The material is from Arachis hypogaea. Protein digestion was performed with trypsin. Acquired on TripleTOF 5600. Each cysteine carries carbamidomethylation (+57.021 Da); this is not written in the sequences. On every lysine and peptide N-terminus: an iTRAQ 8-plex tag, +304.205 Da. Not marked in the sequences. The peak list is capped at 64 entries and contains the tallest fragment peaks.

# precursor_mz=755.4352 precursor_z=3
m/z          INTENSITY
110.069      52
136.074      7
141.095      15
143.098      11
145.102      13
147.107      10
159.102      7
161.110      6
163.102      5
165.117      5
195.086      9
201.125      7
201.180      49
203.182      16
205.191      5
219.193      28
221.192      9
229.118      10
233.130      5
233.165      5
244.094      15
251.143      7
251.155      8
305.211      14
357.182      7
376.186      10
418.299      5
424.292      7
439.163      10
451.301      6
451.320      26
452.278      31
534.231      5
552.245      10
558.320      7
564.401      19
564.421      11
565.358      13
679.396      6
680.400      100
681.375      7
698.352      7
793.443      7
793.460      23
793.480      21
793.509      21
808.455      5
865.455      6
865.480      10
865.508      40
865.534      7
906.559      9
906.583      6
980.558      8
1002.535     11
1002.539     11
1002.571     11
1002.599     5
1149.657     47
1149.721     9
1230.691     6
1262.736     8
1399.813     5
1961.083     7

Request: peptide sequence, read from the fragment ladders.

Precursor record: m/z 755.4352 | charge 3+ | neutral mass 2263.284 Da.

Stepping through the y ions from the C-terminus, beginning from water plus a proton (19.018):
y1 451.320: +432.302 = K(+304.21)
y2 564.401: +113.081 = L/I
y(n) 865.480: +301.079 = a gap of unknown composition
y(n) 1002.539: +137.059 = H
MH+ minus the last y ion: 1261.75 = a gap of unknown composition

We read the b series from the N-terminus, starting from a proton (1.007):
b1 452.278: +451.271 = F with the terminal +304.21
b2 565.358: +113.080 = L/I
b3 680.400: +115.042 = D
b4 793.480: +113.080 = L/I
b5 906.559: +113.079 = L/I
b7 1149.657: +243.098 = a mass that would fit D + Q, or E + N, or G + W
b8 1262.736: +113.079 = L/I
b9 1399.813: +137.077 = H

What the steps support is FLDLL<gap 243.098>LH<gap 301.079>LK; they leave the rest open. L is written for L/I.

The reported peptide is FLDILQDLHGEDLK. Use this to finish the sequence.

243.098 Da is QD, whose residues add up to 243.086.
301.079 Da is GED, whose residues add up to 301.091.
Its calculated mass is 2263.267 Da, and the precursor gives 2263.284.

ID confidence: near certain
Identified fragments: 110.069 H immonium; 195.086 internal HG; 201.125 internal LD-CO; 229.118 internal LD; 244.094 internal QD; 305.211 cleaved tag; 424.292 a1; 451.320 y1; 452.278 b1; 558.320 y7++; 564.401 y2; 565.358 b2; 680.400 b3; 793.443 b11++; 793.480 b4; 865.480 y5; 906.559 b5; 1002.539 y6; 1149.657 b7; 1262.736 b8; 1399.813 b9